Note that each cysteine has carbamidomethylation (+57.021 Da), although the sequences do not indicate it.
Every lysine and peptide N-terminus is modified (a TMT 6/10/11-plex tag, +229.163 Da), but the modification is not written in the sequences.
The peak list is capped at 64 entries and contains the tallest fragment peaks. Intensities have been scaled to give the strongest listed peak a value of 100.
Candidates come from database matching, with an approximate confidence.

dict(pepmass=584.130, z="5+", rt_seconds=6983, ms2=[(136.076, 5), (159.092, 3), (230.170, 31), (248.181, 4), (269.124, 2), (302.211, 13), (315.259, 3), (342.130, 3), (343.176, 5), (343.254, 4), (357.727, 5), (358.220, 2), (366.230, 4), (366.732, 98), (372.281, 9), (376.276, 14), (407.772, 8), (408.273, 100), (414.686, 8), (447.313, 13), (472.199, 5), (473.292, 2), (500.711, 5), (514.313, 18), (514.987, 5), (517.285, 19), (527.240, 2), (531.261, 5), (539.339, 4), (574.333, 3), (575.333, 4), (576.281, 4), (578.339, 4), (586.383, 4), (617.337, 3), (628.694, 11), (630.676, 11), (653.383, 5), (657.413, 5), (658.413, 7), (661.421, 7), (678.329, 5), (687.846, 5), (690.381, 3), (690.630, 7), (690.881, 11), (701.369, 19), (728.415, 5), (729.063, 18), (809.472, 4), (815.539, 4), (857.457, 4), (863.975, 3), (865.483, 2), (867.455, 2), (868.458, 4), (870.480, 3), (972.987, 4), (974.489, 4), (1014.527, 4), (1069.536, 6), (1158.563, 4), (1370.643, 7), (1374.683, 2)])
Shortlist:
#1 IKDPDASKPEDWDERAK	very strong, 99%
Modifications: only the fixed ones | Chemical formula: C118[13C]16H214N28[15N]4O39 | Calculated monoisotopic mass: 2915.6164 Da | Explained intensity: 69% | Backbone bonds with an ion: 9 of 16 | Protein match: Calreticulin (CALR, P27797) | Residues: 208-224 | Measured neutral mass: 2915.614 Da
Fragment assignments: imm(W) 159.092 | whole tag 230.170 | y3++ 302.211 | a1 315.259 | PED internal 342.130 | b1 343.254 | y4-H2O++ 357.727 | y4-NH3++ 358.220 | y4++ 366.732 | y1 376.276 | b3++ 408.273 | y2 447.313 | KD internal 473.292 | b5++ 514.313 | b8+++ 514.987 | y6++ 517.285 | y3-NH3 586.383 | b11+++ 628.694 | y12+++ 630.676 | y9++ 687.846 | y14+++ 701.369 | PDASK internal 728.415 | b13+++ 729.063 | b3 815.539 | y9 1374.683

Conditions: Taxonomy: Homo sapiens. The digestion used trypsin. The spectra come from Q Exactive, and fragmentation was by HCD.